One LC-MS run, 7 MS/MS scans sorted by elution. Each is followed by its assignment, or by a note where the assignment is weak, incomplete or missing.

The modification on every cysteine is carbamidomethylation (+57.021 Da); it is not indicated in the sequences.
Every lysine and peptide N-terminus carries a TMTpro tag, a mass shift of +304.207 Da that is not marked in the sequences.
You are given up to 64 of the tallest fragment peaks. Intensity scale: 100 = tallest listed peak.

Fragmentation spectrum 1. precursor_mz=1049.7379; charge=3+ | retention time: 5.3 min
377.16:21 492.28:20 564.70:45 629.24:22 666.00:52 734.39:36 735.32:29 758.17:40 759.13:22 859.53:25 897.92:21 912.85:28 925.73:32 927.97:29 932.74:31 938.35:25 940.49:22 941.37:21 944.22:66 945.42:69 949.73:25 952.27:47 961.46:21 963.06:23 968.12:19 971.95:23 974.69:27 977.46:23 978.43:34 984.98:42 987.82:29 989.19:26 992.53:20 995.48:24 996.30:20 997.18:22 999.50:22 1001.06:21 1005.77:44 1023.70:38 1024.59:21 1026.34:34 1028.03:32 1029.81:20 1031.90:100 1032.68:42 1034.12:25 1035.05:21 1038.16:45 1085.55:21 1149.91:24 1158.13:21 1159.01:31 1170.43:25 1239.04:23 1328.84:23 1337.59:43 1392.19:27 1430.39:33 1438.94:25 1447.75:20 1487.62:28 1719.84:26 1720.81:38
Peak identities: 377.16 y3, 492.28 y4, 629.24 y5, 758.17 y6, 944.22 y8, 859.53 y15++, 734.39 b4, 995.48 b7, 1430.39 b12, 961.46 b17++, 1328.84 b23++, 564.70 y10-H3PO4++, 1028.03 y20-H3PO4++, 977.46 b7-H2O, 952.27 b17-H2O++, 759.13 y6 13C
Match: VTNDSSSSSSSSSSDSDS(ph)DGEEHDSDR (weak, 50%); VTNDSSSSSSSSSSDS(ph)DSDGEEHDSDR (very weak, 25%)

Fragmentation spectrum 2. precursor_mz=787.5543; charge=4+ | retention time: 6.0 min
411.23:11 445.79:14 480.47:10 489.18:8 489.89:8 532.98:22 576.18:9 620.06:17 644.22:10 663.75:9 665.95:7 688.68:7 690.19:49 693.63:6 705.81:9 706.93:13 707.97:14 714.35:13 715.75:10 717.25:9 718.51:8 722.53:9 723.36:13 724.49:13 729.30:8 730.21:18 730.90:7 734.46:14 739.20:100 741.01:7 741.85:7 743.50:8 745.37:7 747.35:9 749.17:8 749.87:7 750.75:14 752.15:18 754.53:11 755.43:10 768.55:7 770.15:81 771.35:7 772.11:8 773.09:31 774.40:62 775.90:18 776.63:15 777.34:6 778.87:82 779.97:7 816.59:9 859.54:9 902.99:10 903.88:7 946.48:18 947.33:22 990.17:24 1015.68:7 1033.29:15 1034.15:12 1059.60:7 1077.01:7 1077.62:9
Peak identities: 772.11 y13++, 859.54 y15++, 902.99 y16++, 946.48 y17++, 990.17 y18++, 1033.29 y19++, 1077.01 y20++, 718.51 y20+++, 734.46 b4, 665.95 y12-H3PO4++, 723.36 y13-H3PO4++
Match: VTNDSSSSSSSSSSDSDSDGEEHDS(ph)DR (very weak, 35%); VTNDSSSSSSSSSSDSDS(ph)DGEEHDSDR (very weak, 25%); VTNDSSSSSSSSSSDS(ph)DSDGEEHDSDR (very weak, 5%); VTNDSS(ph)SSSSSSSSDSDSDGEEHDSDR (very weak, 5%)

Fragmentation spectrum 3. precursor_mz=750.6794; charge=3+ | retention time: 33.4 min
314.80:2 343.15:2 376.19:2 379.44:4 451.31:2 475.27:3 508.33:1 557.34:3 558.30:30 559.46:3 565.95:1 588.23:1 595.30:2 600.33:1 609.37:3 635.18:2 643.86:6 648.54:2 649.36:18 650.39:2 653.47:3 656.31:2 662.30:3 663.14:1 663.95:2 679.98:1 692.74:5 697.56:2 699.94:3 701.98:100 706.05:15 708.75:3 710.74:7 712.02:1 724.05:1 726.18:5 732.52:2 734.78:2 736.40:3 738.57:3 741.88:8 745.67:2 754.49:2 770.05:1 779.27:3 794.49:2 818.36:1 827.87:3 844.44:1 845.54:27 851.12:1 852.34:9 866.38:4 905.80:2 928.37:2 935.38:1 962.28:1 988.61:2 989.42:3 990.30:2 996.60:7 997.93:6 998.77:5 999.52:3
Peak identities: 649.36 y10++, 692.74 y11++, 475.27 b2, 866.38 b5, 643.86 y11-H3PO4++, 989.42 b15-H3PO4++
Match: GLLYDSS(ph)EEDEERPAR (weak, 60%); GLLYDS(ph)SEEDEERPAR (very weak, 30%)

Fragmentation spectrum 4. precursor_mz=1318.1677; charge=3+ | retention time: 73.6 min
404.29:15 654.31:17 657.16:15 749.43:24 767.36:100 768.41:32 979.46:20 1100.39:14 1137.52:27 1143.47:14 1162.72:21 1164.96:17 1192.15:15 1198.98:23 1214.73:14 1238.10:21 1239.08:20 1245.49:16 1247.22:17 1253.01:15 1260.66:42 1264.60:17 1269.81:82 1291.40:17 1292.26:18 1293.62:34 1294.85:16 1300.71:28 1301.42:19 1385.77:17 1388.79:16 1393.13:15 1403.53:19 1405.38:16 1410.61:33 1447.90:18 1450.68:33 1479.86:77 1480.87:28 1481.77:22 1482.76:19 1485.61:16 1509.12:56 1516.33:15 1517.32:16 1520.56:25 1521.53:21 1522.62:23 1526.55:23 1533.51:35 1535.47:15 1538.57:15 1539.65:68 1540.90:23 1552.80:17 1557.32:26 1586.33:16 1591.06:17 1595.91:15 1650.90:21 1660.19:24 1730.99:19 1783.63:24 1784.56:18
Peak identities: 1410.61 y11, 1539.65 y12, 1783.63 y14, 404.29 b1, 654.31 b3, 767.36 b4, 979.46 b6, 1137.52 b8, 1538.57 b11, 749.43 b4-H2O, 768.41 b4 13C, 1784.56 y14 13C
Match: VYSLPDGTFS(ph)SEEDEEDEEEEEEEEEEEET (weak, 45%); VYSLPDGTFSS(ph)EEDEEDEEEEEEEEEEEET (very weak, 35%); VYSLPDGT(ph)FSSEEDEEDEEEEEEEEEEEET (very weak, 10%)

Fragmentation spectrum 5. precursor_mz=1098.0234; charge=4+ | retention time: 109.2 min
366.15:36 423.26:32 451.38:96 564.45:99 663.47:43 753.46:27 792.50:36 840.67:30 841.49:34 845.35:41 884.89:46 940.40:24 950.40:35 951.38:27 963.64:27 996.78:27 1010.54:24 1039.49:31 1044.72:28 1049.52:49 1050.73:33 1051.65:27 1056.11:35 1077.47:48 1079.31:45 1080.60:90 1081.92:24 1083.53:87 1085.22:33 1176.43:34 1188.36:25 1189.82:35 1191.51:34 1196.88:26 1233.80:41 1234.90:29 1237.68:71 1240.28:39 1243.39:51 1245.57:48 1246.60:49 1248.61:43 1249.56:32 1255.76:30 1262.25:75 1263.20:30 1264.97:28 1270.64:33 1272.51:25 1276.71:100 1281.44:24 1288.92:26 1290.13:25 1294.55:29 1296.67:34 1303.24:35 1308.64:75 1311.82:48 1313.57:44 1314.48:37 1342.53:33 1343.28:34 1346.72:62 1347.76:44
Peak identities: 451.38 y1, 564.45 y2, 663.47 y3, 792.50 y4, 1196.88 y7, 1189.82 y18++, 1346.72 y22++, 1255.76 b9, 1311.82 b22++
Match: YGSLNSLESTS(ph)SSGIGSYSTQMSGTDNPEQFEVLK (very weak, 15%); YGSLNSLESTSSS(ph)GIGSYSTQMSGTDNPEQFEVLK (very weak, 10%); YGSLNSLESTSSSGIGS(ph)YSTQMSGTDNPEQFEVLK (very weak, 10%); YGSLNSLESTSS(ph)SGIGSYSTQMSGTDNPEQFEVLK (very weak, 10%)

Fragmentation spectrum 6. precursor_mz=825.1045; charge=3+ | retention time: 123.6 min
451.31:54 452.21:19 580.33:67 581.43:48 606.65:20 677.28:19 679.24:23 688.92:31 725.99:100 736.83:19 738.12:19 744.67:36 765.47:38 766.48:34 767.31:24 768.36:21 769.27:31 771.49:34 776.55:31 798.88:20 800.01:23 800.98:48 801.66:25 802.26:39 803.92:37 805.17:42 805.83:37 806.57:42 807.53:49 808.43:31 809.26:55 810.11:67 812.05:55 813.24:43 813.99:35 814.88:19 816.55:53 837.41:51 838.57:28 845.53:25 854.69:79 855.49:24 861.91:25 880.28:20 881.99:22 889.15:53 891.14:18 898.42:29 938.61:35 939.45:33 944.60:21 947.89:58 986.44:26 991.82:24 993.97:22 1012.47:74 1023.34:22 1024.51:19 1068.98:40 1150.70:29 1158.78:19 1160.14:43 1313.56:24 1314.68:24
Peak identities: 451.31 y1, 580.33 y2, 679.24 y3, 837.41 y5, 1023.34 y6, 744.67 y10++, 802.26 y11++, 986.44 b6, 1313.56 b9, 725.99 b10++, 854.69 b12++, 898.42 b13++, 947.89 b14++, 1012.47 b15++, 845.53 y12++ or b12-H2O++, 838.57 y5 13C, 1314.68 b9 13C
Match: FNFASDVIDHWASVEK (very strong, 99%)

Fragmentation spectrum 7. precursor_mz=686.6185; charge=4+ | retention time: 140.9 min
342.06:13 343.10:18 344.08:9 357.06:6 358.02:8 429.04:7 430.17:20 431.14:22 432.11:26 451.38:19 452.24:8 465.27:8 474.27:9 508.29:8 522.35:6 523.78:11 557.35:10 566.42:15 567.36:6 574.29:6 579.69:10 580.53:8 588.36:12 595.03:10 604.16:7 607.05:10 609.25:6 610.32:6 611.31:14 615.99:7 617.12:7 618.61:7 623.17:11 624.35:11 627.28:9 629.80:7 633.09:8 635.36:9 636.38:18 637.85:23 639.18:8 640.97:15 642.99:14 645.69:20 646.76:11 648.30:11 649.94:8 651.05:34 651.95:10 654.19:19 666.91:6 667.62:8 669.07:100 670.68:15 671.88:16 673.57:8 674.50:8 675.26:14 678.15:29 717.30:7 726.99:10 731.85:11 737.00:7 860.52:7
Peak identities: 451.38 y1, 566.42 y2, 737.00 y10++, 636.38 b9++, 860.52 b13++, 567.36 y2 13C
Match: SLQDIIAILGM(ox)DELSEEDK (weak, 50%)

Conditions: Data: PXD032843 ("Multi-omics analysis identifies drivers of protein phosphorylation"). Species of origin: Mus musculus. Conditions of this sample: strain: Collaborative Cross strains (mixed in multiplex); material: kidney; treatment: fasted 6 hours; extract: Fe-NTA phosphopeptide enrichment; multiplexed samples: male and female mice of 58 Collaborative Cross strains plus pooled reference. Digestion enzyme: trypsin. For these spectra the fragmentation method was CID. The fragment scans are low resolution (about ±0.5 m/z).